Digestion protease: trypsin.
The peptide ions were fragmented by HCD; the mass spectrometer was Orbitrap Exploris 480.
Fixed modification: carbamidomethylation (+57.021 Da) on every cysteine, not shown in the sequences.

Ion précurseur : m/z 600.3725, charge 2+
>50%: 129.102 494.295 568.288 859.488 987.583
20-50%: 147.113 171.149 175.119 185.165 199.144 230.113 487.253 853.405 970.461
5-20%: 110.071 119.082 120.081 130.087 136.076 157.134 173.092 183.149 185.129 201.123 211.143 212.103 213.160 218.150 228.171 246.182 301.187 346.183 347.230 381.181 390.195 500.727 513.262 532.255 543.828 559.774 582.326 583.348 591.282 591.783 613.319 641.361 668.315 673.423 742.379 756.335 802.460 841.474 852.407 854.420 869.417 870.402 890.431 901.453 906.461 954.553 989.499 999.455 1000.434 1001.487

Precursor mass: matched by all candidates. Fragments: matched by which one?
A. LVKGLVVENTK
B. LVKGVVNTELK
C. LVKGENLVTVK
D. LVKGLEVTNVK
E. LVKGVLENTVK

C
In terms of matched b and y ions, the counts are 7 for A, 7 for B, 12 for C, 9 for D and 10 for E.

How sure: 0.99
Fragment assignments:
  129.10 y1-H2O
  130.09 y1-NH3
  147.11 y1
  185.17 a2
  213.16 b2
  228.17 y2-H2O
  246.18 y2
  347.23 y3
  494.30 y9^2
  543.83 y10^2
  641.36 b6
  673.42 y6
  802.46 y7
  841.47 y8-H2O
  859.49 y8
  954.55 b9
  987.58 y9